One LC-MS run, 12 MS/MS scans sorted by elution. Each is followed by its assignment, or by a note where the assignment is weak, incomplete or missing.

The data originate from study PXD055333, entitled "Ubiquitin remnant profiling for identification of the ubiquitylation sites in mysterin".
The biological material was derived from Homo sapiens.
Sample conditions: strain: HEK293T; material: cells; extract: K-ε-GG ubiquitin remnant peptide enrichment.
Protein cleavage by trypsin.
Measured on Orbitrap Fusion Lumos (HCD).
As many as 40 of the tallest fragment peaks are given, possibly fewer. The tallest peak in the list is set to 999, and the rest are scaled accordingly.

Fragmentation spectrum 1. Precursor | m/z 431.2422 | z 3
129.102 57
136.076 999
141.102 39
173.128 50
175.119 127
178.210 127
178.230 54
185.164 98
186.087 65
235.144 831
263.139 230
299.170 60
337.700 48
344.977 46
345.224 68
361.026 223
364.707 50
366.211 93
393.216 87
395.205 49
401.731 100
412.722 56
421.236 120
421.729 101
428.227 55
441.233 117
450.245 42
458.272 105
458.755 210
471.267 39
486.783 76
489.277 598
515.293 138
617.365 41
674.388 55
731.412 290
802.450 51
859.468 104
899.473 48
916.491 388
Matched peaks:
175.119	y1
345.224	y3
489.277	y5
731.412	y6
366.211	y6++
859.468	y7
916.491	y8
458.755	y8++
515.293	y9++
263.139	b2
471.267	y5-H2O
421.236	y7-H2O++
899.473	y8-NH3
393.216	b6-H2O++
421.729	b7-H2O++
235.144	a2
186.087	internal GQ
299.170	internal IGQ
428.227	internal GQK(gg)
136.076	Y immonium
Suggested sequence: YVIGQK(gg)GSGIR (confidence 99%)
PTMs: a diglycine remnant of ubiquitin on K6
Monoisotopic mass: 1290.7044 Da
Error: +0.3 ppm
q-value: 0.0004
Protein's organism: Homo sapiens
Observed mass: 1290.705 Da
Residues the ladder does not order: Y1-V2, G7-S8, G9-I10

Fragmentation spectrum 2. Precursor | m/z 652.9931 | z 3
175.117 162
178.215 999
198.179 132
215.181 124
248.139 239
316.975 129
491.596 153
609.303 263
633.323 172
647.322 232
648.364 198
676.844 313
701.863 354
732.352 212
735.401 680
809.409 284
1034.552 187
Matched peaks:
175.117	y1
648.364	y6
735.401	y7
1034.552	y9
633.323	y12++
676.844	y13++
732.352	y14-H2O++
248.139	a2
647.322	p-NH3+++
Suggested sequence: QFSLESGSSGK(gg)SSSSLVR (confidence 90%)
PTMs: a diglycine remnant of ubiquitin on K11
Monoisotopic mass: 1955.9548 Da
Error: +1.3 ppm
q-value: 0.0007
Protein's organism: Homo sapiens
Observed mass: 1955.957 Da
Residues the ladder does not order: Q1-E5, G7-S9, G10-K11, S13-V17

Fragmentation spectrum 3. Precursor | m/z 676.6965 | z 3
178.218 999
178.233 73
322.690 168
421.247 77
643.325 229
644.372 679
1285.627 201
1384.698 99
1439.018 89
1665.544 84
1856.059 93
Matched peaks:
644.372	y6
322.690	y6++
421.247	b6++
1285.627	b10
643.325	b10++
1384.698	b11
Suggested sequence: K(gg)IRLESEEEGVPSTAIR (confidence 60%)
Observed mass: 2027.068 Da

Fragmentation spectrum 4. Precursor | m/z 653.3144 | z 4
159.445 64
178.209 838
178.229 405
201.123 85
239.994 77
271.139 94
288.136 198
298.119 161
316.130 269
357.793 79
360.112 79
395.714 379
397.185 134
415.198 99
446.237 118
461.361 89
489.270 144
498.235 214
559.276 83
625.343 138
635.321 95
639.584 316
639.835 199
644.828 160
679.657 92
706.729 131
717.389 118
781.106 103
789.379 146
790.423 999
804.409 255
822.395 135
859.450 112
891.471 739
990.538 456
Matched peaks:
489.270	y5
717.389	y7
804.409	y8
822.395	b13++
Suggested sequence: VK(gg)AM(ox)EVDERPTEQYSDIGGLDK (confidence 60%)
Observed mass: 2609.228 Da

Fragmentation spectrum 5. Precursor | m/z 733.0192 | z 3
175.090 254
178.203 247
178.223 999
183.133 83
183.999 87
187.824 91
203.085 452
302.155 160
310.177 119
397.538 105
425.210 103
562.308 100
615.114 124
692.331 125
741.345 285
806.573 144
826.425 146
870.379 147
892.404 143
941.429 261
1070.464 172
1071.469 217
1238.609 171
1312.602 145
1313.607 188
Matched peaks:
310.177	y2
741.345	y7
870.379	y8
941.429	y9
1070.464	y10
1312.602	y11
203.085	b2
302.155	b3
1238.609	b10-H2O
175.090	a2
1071.469	y10 M+1
1313.607	y11 M+1
Suggested sequence: MAVLNEQVK(gg)EAEGSSAEYK (confidence 90%)
PTMs: a diglycine remnant of ubiquitin on K9
Monoisotopic mass: 2196.0369 Da
Error: -0.5 ppm
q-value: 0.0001
Protein's organism: Homo sapiens
Observed mass: 2196.036 Da
Residues the ladder does not order: M1-A2, L4-V8, G13-E17, Y18-K19

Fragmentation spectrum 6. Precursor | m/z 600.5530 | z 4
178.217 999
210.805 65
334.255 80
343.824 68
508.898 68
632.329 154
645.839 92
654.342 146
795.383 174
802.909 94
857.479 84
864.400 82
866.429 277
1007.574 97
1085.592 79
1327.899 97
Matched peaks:
632.329	y5
795.383	y6
866.429	y7
1007.574	b7
654.342	b10++
802.909	b13++
Suggested sequence: KFVLK(gg)NYGENPEAYNEELK (confidence 65%) / K(gg)FVLKNYGENPEAYNEELK (confidence 25%)
Protein's organism: Homo sapiens
Observed mass: 2398.183 Da

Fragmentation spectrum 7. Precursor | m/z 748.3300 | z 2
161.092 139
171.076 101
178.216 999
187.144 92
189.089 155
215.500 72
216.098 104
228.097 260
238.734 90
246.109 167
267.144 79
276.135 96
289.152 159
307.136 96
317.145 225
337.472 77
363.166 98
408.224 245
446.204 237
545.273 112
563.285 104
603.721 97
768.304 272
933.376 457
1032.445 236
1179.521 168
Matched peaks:
408.224	y2
933.376	y6
1032.445	y7
1179.521	y8
189.089	b2
246.109	b3
317.145	b4
563.285	b6
171.076	b2-H2O
228.097	b3-H2O
446.204	b5-H2O
545.273	b6-H2O
161.092	a2
289.152	a4
216.098	internal SGA
276.135	internal GAF
363.166	internal SGAF
Suggested sequence: TSGAFVYDC(cam)SK(gg)F (confidence 99%)
PTMs: carbamidomethylation on C9 and a diglycine remnant of ubiquitin on K11
Monoisotopic mass: 1494.6449 Da
Error: +0.3 ppm
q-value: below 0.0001
Protein's organism: Homo sapiens
Observed mass: 1494.645 Da
Residues the ladder does not order: T1-S2, Y7-S10, K11-F12

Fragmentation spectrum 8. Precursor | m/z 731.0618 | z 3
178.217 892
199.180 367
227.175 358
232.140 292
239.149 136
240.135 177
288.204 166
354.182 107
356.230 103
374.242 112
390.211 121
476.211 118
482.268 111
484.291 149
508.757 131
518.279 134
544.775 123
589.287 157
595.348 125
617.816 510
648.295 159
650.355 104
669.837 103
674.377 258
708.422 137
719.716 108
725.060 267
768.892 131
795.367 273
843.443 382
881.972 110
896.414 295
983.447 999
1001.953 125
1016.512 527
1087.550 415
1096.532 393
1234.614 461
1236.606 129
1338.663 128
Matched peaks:
390.211	y3
648.295	y5
795.367	y6
896.414	y7
983.447	y8
1096.532	y9
1338.663	y10
669.837	y10++
239.149	b2-H2O
240.135	b2-NH3
482.268	b4-NH3
595.348	b5-NH3
725.060	p-H2O+++
484.291	internal LQK(gg)
Suggested sequence: QKELLLQK(gg)LSTFEETNR (confidence 90%)
PTMs: a diglycine remnant of ubiquitin on K8
Monoisotopic mass: 2190.1644 Da
Error: -0.4 ppm
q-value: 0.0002
Protein's organism: Homo sapiens
Observed mass: 2190.164 Da
Residues the ladder does not order: Q1-Q7, T15-R17

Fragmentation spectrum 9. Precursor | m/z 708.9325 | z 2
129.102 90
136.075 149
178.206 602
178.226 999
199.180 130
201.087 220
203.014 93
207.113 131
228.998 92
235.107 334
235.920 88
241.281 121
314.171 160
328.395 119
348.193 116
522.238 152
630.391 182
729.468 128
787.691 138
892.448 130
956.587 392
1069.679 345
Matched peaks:
630.391	y4
729.468	y5
956.587	y7
1069.679	y8
235.107	b2
348.193	b3
129.102	y1-H2O
207.113	a2
136.075	Y immonium
Suggested sequence: AYILNLVK(gg)QIK (confidence 98%)
PTMs: a diglycine remnant of ubiquitin on K8
Monoisotopic mass: 1415.8500 Da
Error: +0.3 ppm
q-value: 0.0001
Protein's organism: Homo sapiens
Observed mass: 1415.850 Da
Residues the ladder does not order: A1-Y2, N5-L6, K8-K11

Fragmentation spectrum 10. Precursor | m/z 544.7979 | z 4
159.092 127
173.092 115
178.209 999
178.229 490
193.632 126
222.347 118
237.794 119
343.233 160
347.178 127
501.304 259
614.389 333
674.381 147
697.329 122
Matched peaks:
343.233	y3
501.304	y5
614.389	y6
Suggested sequence: QAYVDKLEELMK(gg)IGTPVK (confidence 35%) / QAYVDK(gg)LEELMKIGTPVK (confidence 25%)
Observed mass: 2175.162 Da

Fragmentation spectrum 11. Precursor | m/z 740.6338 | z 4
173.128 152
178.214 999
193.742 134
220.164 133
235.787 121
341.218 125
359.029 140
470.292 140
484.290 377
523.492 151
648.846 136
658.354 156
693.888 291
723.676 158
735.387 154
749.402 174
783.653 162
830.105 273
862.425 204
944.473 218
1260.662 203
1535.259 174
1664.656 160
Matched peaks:
862.425	y7
658.354	y11++
693.888	y12++
944.473	b8
749.402	y13-NH3++
341.218	internal LVQ
Suggested sequence: (pyro)-QVYVDKVEK(gg)MQQALVQLQAAC(cam)EKR (confidence 50%) / (pyro)-QVYVDK(gg)VEKMQQALVQLQAAC(cam)EKR (confidence 10%)
Observed mass: 2958.506 Da

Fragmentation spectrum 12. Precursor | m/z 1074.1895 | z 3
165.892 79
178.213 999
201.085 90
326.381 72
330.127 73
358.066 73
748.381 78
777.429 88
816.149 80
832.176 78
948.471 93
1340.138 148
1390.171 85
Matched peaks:
777.429	y6
1340.138	y21++
201.085	b2
330.127	b3
Suggested sequence: AEELVGQEVLYK(gg)LTSENC(cam)EHFVNELR (confidence 60%)
Observed mass: 3219.547 Da